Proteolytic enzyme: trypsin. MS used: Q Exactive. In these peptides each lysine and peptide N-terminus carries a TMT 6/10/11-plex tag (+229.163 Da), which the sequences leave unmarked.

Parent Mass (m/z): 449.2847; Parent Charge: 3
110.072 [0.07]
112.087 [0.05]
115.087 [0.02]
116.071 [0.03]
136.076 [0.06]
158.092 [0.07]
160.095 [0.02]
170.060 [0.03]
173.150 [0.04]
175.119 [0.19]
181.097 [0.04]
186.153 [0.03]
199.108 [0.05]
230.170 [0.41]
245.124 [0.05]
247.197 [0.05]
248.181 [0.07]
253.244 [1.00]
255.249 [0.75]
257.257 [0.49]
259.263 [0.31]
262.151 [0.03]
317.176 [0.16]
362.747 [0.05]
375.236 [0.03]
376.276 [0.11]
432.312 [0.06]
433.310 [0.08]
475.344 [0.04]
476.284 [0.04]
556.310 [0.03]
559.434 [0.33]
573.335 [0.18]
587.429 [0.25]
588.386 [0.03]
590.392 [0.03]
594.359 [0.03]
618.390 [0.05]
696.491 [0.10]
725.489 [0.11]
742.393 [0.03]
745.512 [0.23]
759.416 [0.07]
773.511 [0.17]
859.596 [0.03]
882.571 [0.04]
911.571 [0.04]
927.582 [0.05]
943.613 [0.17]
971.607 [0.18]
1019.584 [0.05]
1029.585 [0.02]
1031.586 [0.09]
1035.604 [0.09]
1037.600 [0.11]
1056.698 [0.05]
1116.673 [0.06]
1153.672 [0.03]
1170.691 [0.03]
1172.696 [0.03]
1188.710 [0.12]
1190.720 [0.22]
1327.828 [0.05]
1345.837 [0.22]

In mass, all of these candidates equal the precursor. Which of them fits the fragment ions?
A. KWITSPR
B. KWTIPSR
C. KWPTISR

It's C: KWPTISR.

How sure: high, 99%
Identified fragments: 112.09 imm. R-NH3 | 158.09 y1-NH3 | 175.12 y1 | 230.17 whole tag | 245.12 y2-NH3 | 262.15 y2 | 375.24 y3 | 476.28 y4 | 556.31 y5-NH3 | 559.43 a1 | 573.34 y5 | 587.43 b1 | 742.39 y6-NH3 | 745.51 a2 | 759.42 y6 | 773.51 b2 | 943.61 a4 | 971.61 b4 | 1345.84 precursor